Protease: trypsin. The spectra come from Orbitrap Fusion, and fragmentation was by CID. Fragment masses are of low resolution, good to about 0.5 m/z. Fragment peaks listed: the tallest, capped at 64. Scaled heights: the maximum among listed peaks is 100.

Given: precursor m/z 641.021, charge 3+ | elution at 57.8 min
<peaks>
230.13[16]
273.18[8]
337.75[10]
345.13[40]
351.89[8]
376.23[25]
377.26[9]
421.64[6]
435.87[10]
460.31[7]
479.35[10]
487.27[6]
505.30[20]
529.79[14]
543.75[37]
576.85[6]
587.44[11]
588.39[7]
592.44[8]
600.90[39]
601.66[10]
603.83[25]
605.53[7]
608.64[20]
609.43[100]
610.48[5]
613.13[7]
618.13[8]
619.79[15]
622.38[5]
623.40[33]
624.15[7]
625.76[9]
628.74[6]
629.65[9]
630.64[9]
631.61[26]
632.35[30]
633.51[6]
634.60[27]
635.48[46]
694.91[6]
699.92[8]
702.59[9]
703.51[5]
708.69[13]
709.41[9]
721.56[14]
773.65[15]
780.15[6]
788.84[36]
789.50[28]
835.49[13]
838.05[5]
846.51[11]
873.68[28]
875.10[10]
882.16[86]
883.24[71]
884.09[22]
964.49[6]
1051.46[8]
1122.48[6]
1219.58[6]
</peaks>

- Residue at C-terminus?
  Lysine, written K.

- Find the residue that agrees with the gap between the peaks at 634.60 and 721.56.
  Observed 86.96, residue mass 87.03, matched to serine (S).

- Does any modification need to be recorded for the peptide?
  Yes. Modification list: a TMT 6/10/11-plex tag on the N-terminus, a TMT 6/10/11-plex tag on K2 and a TMT 6/10/11-plex tag on K11.

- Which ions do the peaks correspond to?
  m/z 345.13: b1+
m/z 351.89: b2++
m/z 376.23: y1+
m/z 435.87: b4++
m/z 479.35: b5++
m/z 487.27: y2-H2O+
m/z 505.30: y2+
m/z 543.75: b6++
m/z 600.90: b7++
m/z 634.60: y3+
m/z 699.92: b9-H2O++
m/z 702.59: b2+
m/z 703.51: b2+ 13C
m/z 708.69: b9++
m/z 721.56: y4+
m/z 773.65: b10++
m/z 780.15: y10-H2O++
m/z 788.84: y10++
m/z 835.49: y5+
m/z 964.49: y6+
m/z 1051.46: y7+
m/z 1122.48: y8+
m/z 1219.58: y9+

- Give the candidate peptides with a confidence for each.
  [+229.1629]-DK[+229.1629]PASENSEEK[+229.1629]
Assignment confidence: near certain, 99%

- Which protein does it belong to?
  AT-rich interactive domain-containing protein 1A (ARID1A, O14497), residues 1794 to 1804.

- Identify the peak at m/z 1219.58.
  Identity of m/z 1219.58: y9+ - the last 9 residues (PASENSEEK), charge 1+.